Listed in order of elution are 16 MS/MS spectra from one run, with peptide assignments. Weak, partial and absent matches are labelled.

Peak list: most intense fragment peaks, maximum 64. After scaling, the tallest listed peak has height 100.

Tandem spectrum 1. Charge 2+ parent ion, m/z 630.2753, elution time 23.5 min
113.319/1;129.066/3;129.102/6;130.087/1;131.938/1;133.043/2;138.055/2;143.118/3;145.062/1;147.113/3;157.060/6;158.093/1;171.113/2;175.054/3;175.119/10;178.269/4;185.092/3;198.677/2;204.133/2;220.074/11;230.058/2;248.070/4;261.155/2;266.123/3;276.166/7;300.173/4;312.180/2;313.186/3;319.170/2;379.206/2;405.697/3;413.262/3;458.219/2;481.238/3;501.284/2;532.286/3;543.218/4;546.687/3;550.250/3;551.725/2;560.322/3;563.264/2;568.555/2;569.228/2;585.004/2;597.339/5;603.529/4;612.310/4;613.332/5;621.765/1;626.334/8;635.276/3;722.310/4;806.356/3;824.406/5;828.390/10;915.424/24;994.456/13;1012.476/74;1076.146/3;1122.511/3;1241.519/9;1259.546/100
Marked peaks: none made
Peptide: unidentified

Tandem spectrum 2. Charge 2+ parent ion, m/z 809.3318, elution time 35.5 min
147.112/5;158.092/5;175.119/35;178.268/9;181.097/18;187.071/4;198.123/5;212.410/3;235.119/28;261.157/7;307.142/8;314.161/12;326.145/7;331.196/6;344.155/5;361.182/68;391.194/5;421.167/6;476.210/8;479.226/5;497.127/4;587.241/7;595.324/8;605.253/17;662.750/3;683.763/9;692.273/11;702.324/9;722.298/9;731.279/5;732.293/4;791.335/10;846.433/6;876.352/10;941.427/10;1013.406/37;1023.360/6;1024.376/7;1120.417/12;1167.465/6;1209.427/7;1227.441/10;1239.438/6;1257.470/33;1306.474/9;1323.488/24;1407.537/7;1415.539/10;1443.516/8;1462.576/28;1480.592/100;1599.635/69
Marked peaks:
175.12  y(1)
361.18  y(3)
476.21  y(4)
605.25  y(5)
692.27  y(12)(2+)
1480.59  y(13)
235.12  b(2)
1013.41  b(9)
1257.47  b(11)
158.09  y(1)-NH3
344.16  y(3)-NH3
587.24  y(5)-H2O
683.76  y(12)-NH3(2+)
1462.58  y(13)-H2O
732.29  y(13)-NH3(2+)
314.16  b(3)-H2O
187.07  internal GE
Peptide: HPPSC[Carbamidomethyl]PISDEDGER plus a sodium ion in place of a proton (+21.982 Da), site not determined
P(correct): 40%

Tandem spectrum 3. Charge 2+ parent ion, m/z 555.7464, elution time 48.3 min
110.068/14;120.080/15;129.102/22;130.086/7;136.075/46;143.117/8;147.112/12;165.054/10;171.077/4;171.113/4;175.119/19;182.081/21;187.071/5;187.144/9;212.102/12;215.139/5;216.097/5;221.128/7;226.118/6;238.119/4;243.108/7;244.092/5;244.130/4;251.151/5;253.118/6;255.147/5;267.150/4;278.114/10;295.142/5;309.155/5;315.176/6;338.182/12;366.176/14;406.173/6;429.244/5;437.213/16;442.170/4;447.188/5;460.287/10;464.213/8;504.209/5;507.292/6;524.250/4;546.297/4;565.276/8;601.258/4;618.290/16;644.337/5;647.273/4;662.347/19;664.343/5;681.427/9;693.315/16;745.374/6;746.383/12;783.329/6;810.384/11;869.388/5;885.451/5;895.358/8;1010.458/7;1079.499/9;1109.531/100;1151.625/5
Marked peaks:
182.08  y(1)
253.12  y(2)
464.21  y(4)
618.29  y(6)
278.11  b(2)
406.17  b(3)
647.27  b(6)
447.19  y(4)-NH3
504.21  y(5)-NH3
601.26  y(6)-NH3
366.18  internal PGPN
437.21  internal PGPNA
136.08  Y immonium
Peptide: YNQSPGPNAY
P(correct): 99%
Chemical formula: C49H67N13O17 | Calculated monoisotopic mass: 1109.4778 Da | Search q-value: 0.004

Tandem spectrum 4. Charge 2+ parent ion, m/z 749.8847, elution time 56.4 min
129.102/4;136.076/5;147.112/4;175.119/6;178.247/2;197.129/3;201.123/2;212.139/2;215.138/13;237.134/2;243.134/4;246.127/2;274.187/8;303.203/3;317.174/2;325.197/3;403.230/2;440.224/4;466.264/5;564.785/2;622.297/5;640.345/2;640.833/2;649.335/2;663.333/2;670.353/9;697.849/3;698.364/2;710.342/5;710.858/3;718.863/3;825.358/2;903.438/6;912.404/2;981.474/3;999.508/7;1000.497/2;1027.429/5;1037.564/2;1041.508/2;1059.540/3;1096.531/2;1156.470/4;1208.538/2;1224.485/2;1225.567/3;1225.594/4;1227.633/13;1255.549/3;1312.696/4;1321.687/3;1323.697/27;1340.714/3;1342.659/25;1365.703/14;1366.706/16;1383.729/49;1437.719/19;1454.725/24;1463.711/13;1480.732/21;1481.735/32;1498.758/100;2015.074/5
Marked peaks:
175.12  y(1)
274.19  y(2)
403.23  y(3)
1059.54  y(9)
1312.70  y(11)
1383.73  y(12)
440.22  b(4)
1096.53  b(10)
1225.59  b(11)
1366.71  y(12)-NH3
1498.76  prec
325.20  internal APR
Peptide: DAPRPPPITEEVR with a sodium ion in place of a proton (+21.982 Da); the site is not settled
P(correct): 90%

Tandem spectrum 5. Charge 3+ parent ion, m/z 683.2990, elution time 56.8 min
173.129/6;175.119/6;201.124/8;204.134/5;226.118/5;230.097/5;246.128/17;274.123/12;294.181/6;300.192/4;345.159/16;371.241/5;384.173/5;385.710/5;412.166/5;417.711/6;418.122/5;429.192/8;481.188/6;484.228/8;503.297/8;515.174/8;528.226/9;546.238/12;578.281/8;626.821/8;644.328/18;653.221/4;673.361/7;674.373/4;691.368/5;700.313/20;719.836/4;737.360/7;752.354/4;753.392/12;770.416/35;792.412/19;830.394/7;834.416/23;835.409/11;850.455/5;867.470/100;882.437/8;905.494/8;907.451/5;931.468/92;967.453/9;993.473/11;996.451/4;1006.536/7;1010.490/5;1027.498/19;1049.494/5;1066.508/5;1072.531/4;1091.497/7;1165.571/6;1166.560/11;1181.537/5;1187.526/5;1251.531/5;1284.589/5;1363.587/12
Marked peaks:
175.12  y(1)
503.30  y(5)
737.36  y(7)
834.42  y(8)
417.71  y(8)(2+)
931.47  y(9)
1091.50  y(10)
1251.53  y(11)
274.12  b(2)
345.16  b(3)
546.24  b(5)
700.31  b(7)
673.36  y(7)-CH4SO
770.42  y(8)-CH4SO
385.71  y(8)-CH4SO(2+)
867.47  y(9)-CH4SO
1027.50  y(10)-CH4SO
1187.53  y(11)-CH4SO
1284.59  y(12)-CH4SO
528.23  b(5)-H2O
246.13  a(2)
412.17  internal PGPC[Carbamidomethyl]
418.12  internal PC[Carbamidomethyl]C[Carbamidomethyl]
515.17  internal PC[Carbamidomethyl]C[Carbamidomethyl]P
Peptide: C[Carbamidomethyl]LASNPGPC[Carbamidomethyl]C[Carbamidomethyl]PPSM[Oxidation]GLTGR
P(correct): 99%
Chemical formula: C81H134N26O28S4 | Calculated monoisotopic mass: 2046.8744 Da | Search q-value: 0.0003

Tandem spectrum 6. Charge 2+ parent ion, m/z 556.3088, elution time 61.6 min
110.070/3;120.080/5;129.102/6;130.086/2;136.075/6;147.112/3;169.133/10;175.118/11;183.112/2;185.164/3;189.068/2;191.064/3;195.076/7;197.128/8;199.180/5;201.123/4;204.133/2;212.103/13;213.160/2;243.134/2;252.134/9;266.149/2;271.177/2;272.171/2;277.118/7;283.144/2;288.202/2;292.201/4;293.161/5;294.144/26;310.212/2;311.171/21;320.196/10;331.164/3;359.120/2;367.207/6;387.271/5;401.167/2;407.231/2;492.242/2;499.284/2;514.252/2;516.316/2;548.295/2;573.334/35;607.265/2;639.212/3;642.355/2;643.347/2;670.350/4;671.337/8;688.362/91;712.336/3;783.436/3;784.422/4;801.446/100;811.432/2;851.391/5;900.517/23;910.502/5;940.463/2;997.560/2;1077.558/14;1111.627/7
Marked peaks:
175.12  y(1)
288.20  y(2)
387.27  y(3)
516.32  y(4)
573.33  y(5)
688.36  y(6)
801.45  y(7)
900.52  y(8)
997.56  y(9)
499.28  y(9)(2+)
212.10  b(2)
311.17  b(3)
271.18  y(2)-NH3
670.35  y(6)-H2O
671.34  y(6)-NH3
783.44  y(7)-H2O
784.42  y(7)-NH3
195.08  b(2)-NH3
293.16  b(3)-H2O
294.14  b(3)-NH3
407.23  b(4)-NH3
169.13  internal PV-CO
185.16  internal VL-CO
197.13  internal PV
213.16  internal VL
310.21  internal PVL
401.17  internal N[Deamidated]GEV
Peptide: NPVLN[Deamidated]GEVIR
P(correct): 99%
Chemical formula: C48H82N14O16 | Calculated monoisotopic mass: 1110.6033 Da | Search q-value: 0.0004

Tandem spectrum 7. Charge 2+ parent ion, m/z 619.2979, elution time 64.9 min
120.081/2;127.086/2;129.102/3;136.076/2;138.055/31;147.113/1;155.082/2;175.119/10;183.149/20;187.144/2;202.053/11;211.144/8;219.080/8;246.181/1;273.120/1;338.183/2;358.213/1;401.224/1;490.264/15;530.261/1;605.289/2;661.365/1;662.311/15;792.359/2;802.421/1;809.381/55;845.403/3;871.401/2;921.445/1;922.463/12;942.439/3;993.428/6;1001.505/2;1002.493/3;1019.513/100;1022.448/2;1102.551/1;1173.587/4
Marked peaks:
175.12  y(1)
490.26  y(4)
605.29  y(5)
662.31  y(6)
809.38  y(7)
922.46  y(8)
1019.51  y(9)
219.08  b(2)
273.12  y(2)-NH3
792.36  y(7)-NH3
1001.51  y(9)-H2O
1002.49  y(9)-NH3
1102.55  y(10)-CH4SO
155.08  b(2)-CH4SO
183.15  internal PI-CO
211.14  internal PI
358.21  internal PIF
530.26  internal PIFGD
120.08  F immonium
Peptide: AM[Oxidation]PIFGDSIDR
P(correct): 99%
Chemical formula: C53H84N14O18S | Calculated monoisotopic mass: 1236.5809 Da | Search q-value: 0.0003

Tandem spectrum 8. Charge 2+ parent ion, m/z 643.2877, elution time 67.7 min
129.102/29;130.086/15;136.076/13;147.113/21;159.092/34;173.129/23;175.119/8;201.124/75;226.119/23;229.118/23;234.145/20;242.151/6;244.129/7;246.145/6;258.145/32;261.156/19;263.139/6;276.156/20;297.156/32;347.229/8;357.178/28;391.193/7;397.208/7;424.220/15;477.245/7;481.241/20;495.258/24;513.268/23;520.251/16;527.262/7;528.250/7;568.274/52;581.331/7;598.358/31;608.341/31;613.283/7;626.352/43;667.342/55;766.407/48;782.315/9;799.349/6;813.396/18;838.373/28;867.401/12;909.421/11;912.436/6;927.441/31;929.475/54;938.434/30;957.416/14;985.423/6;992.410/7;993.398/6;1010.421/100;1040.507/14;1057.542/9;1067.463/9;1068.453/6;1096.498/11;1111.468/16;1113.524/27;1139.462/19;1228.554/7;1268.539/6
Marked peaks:
147.11  y(1)
276.16  y(2)
613.28  y(5)
813.40  y(7)
927.44  y(8)
1113.52  y(9)
1228.55  y(10)
1010.42  b(9)
1139.46  b(10)
129.10  y(1)-H2O
130.09  y(1)-NH3
258.15  y(2)-H2O
1096.50  y(9)-NH3
992.41  b(9)-H2O
993.40  b(9)-NH3
1111.47  a(10)
159.09  W immonium
Peptide: GDWNSLSIDEK plus a sodium ion in place of a proton (+21.982 Da), site not determined
P(correct): 90%

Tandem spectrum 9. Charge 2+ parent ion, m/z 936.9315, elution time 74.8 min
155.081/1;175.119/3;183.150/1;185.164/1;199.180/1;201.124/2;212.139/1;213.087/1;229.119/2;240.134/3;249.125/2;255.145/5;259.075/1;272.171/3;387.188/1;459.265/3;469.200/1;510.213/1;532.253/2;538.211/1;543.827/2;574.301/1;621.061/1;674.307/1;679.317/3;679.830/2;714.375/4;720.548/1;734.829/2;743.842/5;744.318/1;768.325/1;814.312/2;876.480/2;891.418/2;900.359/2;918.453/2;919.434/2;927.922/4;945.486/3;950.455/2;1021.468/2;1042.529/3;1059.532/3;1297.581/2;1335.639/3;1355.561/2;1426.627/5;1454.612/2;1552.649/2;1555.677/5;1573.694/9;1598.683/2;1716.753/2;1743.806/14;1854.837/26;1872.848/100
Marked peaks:
175.12  y(1)
272.17  y(2)
945.49  y(8)
1059.53  y(9)
1335.64  y(11)
743.84  y(12)(2+)
1743.81  y(14)
387.19  b(3)
538.21  b(4)
814.31  b(6)
1355.56  b(11)
1454.61  b(12)
255.15  y(2)-NH3
1042.53  y(9)-NH3
734.83  y(12)-H2O(2+)
1598.68  y(13)-NH3
240.13  b(2)-H2O
510.21  a(4)
1426.63  a(12)
927.92  prec-H2O(2+)
1872.85  prec
Peptide: EKEEFENPC[Carbamidomethyl]LGVFPR, carrying a sodium ion in place of a proton (+21.982 Da) at an undetermined site
P(correct): 90%

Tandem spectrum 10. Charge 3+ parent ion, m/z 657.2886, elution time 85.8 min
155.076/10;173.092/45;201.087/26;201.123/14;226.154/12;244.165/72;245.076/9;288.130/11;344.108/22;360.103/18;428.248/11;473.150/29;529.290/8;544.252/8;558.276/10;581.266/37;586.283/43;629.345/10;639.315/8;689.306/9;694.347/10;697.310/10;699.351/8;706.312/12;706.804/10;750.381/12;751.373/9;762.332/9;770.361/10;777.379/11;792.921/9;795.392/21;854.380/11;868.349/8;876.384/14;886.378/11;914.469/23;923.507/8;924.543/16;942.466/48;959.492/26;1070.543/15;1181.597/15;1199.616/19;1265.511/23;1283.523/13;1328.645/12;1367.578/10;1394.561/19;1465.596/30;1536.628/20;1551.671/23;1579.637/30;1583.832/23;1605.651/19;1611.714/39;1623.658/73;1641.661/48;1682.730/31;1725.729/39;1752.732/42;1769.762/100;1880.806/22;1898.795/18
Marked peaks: none made
Peptide: unknown

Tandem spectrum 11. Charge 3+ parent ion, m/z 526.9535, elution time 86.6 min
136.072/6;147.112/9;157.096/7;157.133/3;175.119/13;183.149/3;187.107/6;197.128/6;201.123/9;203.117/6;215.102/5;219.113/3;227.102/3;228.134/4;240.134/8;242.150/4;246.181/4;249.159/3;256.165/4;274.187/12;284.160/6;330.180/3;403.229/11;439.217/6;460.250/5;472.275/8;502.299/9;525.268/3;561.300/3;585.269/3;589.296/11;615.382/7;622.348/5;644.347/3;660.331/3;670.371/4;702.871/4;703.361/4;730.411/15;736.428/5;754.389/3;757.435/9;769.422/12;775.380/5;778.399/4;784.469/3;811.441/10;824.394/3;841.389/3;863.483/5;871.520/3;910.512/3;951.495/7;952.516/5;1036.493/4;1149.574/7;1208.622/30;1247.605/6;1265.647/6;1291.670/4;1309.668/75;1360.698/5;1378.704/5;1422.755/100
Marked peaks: none made
Peptide: unassigned

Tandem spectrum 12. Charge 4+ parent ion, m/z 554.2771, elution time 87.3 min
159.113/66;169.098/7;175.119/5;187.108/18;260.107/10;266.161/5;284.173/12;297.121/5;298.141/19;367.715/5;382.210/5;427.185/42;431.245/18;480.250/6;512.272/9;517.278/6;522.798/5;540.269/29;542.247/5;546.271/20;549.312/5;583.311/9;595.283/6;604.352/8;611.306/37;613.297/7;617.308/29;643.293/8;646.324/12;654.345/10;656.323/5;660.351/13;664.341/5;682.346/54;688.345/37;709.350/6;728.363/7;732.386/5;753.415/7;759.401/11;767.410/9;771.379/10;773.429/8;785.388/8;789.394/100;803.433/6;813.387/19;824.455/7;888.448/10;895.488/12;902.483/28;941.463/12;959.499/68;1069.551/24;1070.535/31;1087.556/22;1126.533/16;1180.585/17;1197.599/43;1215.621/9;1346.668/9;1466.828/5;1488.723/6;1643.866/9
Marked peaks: none made
Peptide: unassigned

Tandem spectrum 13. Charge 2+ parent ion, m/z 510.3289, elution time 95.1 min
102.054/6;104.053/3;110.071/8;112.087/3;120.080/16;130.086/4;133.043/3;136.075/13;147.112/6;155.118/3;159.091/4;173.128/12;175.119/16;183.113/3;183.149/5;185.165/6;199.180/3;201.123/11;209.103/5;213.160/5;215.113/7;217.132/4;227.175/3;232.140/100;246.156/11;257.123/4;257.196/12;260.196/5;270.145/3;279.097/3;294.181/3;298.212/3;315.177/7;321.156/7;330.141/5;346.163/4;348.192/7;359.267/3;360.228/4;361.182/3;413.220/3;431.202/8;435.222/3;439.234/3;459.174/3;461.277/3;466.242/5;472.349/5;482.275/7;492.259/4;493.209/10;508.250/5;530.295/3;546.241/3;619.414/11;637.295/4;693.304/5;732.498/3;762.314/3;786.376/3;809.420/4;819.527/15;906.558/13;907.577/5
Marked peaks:
147.11  y(1)
260.20  y(2)
359.27  y(3)
472.35  y(4)
619.41  y(5)
732.50  y(6)
819.53  y(7)
906.56  y(8)
201.12  b(2)
130.09  y(1)-NH3
183.11  b(2)-H2O
270.15  b(3)-H2O
530.30  b(5)-H2O
173.13  a(2)
348.19  internal SLF
360.23  internal FLV
435.22  internal SSLF
120.08  F immonium
Peptide: LSSLFLVLK
P(correct): 99%
Chemical formula: C50H86N10O12 | Calculated monoisotopic mass: 1018.6427 Da | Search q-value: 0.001

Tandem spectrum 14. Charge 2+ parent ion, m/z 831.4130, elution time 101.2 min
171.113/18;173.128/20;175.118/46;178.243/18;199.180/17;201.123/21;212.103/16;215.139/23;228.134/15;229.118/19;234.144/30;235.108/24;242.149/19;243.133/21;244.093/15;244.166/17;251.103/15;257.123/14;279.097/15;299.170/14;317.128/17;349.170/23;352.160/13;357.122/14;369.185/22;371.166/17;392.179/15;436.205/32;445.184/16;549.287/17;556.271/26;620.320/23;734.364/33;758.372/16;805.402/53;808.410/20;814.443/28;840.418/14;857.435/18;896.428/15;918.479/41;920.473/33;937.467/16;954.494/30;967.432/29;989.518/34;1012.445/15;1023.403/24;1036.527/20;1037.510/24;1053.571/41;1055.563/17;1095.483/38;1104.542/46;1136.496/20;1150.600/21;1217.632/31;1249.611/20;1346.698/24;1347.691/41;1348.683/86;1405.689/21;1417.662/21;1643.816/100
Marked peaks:
234.14  y(2)
349.17  y(3)
436.21  y(4)
549.29  y(5)
620.32  y(6)
734.36  y(7)
805.40  y(8)
918.48  y(9)
989.52  y(10)
1104.54  y(11)
1217.63  y(12)
1348.68  y(13)
1405.69  y(14)
257.12  b(3)
445.18  b(5)
758.37  y(15)-H2O(2+)
299.17  internal LAN
317.13  internal QGM
Peptide: GAQGMIDALANALSN[Deamidated]SK
P(correct): 99%
Chemical formula: C68H116N20O26S | Calculated monoisotopic mass: 1660.8090 Da | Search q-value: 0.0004

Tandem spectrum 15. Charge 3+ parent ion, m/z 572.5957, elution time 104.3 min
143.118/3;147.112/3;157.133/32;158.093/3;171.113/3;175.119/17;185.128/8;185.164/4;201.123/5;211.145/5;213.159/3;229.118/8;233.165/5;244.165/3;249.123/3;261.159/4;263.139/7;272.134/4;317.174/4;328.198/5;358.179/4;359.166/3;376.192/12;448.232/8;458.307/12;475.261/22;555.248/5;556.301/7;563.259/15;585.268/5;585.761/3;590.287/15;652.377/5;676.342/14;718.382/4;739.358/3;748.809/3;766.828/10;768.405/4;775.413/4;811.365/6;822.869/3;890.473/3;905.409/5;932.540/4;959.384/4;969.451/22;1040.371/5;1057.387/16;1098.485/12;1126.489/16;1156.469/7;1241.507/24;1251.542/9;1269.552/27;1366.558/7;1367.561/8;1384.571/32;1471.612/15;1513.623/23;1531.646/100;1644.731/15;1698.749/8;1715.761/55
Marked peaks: none made
Peptide: unidentified

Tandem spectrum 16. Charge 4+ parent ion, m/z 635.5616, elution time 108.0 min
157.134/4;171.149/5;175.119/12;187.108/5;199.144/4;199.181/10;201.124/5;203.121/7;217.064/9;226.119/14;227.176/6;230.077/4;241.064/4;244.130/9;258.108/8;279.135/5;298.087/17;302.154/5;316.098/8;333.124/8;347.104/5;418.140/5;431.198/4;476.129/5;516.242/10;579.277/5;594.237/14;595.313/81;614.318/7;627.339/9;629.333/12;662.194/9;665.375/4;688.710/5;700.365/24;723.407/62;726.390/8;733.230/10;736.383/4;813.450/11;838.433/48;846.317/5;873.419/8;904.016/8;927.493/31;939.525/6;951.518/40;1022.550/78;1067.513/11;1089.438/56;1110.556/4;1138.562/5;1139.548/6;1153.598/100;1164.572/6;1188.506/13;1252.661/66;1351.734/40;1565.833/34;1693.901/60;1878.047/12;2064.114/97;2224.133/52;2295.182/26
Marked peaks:
175.12  y(1)
595.31  y(4)
723.41  y(5)
838.43  y(6)
951.52  y(7)
1022.55  y(8)
1153.60  y(9)
1252.66  y(10)
1351.73  y(11)
1565.83  y(13)
904.02  y(15)(2+)
1878.05  y(16)
939.53  y(16)(2+)
2064.11  y(18)
688.71  y(18)(3+)
2224.13  y(19)
2295.18  y(20)
316.10  b(3)
476.13  b(4)
662.19  b(6)
733.23  b(7)
846.32  b(8)
1089.44  b(10)
1188.51  b(11)
298.09  b(3)-H2O
217.06  a(2)
171.15  internal VV-CO
199.14  internal VV
244.13  internal KD
258.11  internal GEA
302.15  internal VMA
333.12  internal TAC[Carbamidomethyl]
347.10  internal C[Carbamidomethyl]GE
418.14  internal AC[Carbamidomethyl]GE
431.20  internal MALD
Peptide: C[Pyro-carbamidomethyl]TAC[Carbamidomethyl]GEAIKDVVVMALDKPWHR
P(correct): 70%

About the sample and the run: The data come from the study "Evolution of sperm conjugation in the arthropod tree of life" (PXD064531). Proteins were proteolysed with trypsin. The measurements were made on Orbitrap Fusion Lumos.